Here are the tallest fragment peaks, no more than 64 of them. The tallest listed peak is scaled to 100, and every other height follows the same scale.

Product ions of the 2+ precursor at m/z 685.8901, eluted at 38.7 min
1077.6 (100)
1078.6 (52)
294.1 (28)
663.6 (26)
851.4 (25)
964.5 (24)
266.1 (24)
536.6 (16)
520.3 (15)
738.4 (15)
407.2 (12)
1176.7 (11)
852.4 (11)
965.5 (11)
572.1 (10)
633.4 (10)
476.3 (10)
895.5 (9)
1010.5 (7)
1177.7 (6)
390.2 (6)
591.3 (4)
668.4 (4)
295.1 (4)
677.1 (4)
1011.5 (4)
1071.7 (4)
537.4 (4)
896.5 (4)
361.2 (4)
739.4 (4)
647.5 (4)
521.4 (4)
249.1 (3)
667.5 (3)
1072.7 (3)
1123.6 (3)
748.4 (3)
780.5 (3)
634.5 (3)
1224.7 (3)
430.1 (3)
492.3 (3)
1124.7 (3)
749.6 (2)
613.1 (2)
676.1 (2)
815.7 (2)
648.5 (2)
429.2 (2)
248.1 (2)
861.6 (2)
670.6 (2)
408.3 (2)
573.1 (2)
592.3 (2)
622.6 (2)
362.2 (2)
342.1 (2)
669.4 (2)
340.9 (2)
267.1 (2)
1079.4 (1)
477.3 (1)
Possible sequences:
1) H[+57.0215]VLIIFDDLTK - about even, 55%
2) [+57.0215]-HVLIIFDDLTK - less likely, 35%
Positional isomers that this scan does not fully resolve.
Protein: ATP synthase subunit alpha (atpA, P9WPU7)
Organism: Mycobacterium tuberculosis
Precursor neutral mass: 1369.766 Da
Peak identities for the leading candidate: y(2) 248.1; a(2) 266.1; b(2) 294.1; y(3) 361.2; b(3) 407.2; b(3) M+1 408.3; y(4) 476.3; y(4) M+1 477.3; a(4) 492.3; b(4) 520.3; b(4) M+1 521.4; y(5) 591.3; y(5) M+1 592.3; b(5) 633.4; b(5) M+1 634.5; parent-H2O^2+ 677.1; y(6) 738.4; y(6) M+1 739.4; b(6) 780.5; y(7) 851.4; y(7) M+1 852.4; b(7) 895.5; b(7) M+1 896.5; y(8) 964.5; y(8) M+1 965.5; b(8) 1010.5; b(8) M+1 1011.5; y(9) 1077.6; y(9) M+1 1078.6; b(9) 1123.6; b(9) M+1 1124.7; y(10) 1176.7; y(10) M+1 1177.7; b(10) 1224.7

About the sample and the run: Sample from Mycobacterium tuberculosis variant bovis BCG. Vesicle proteins (10 µg) separated by 12% SDS-PAGE, Coomassie stained, 4 gel pieces per lane excised, reduced, alkylated, trypsin in-gel digested; nanoLC-MS/MS on Orbitrap Velos Pro with Advance UHPLC. Experimental condition: strain: BCG; material: membrane vesicles; extract: SDS-PAGE in-gel tryptic digest. The digesting enzyme was trypsin. Acquired on LTQ Orbitrap Velos Pro. Fragment m/z values are accurate only to about 0.5.